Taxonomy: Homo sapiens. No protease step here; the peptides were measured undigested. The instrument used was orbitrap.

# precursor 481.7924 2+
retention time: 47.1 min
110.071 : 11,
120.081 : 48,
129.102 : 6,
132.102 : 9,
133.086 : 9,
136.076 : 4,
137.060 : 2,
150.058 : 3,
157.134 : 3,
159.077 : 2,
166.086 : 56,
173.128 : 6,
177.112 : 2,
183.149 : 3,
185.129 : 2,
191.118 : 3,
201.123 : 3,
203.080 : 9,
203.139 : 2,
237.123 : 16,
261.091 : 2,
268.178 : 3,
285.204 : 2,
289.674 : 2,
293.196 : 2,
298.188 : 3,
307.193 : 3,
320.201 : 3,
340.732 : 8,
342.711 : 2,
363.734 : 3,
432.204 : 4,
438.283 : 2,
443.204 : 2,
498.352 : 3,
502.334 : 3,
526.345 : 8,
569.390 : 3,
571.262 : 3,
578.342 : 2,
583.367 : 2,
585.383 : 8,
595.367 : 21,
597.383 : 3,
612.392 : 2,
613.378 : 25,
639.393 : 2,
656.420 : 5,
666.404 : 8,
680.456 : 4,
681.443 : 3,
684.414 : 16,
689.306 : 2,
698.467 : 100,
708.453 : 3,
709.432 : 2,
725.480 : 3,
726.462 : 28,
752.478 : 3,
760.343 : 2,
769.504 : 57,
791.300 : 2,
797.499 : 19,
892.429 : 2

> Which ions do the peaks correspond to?
166.086 (y1 +F), 237.123 (y2 +A), 285.204 (b2 +KR), 526.345 (b5 +LGA), 613.378 (b6 +S), 307.193 (b6^2+), 726.462 (b7 +L), 363.734 (b7^2+), 797.499 (b8 +A), 268.178 (b2-NH3), 438.283 (b4-NH3), 595.367 (b6-H2O), 298.188 (b6-H2O^2+), 708.453 (b7-H2O), 709.432 (b7-NH3), 498.352 (a5), 585.383 (a6), 698.467 (a7), 769.504 (a8), 157.134 (int(LA-CO)), 159.077 (int(AS)), 173.128 (int(SL-CO)), 185.129 (int(LA)), 201.123 (int(SL)), 120.081 (imm F)

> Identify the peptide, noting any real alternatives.
#1 KRLGASLAF, confident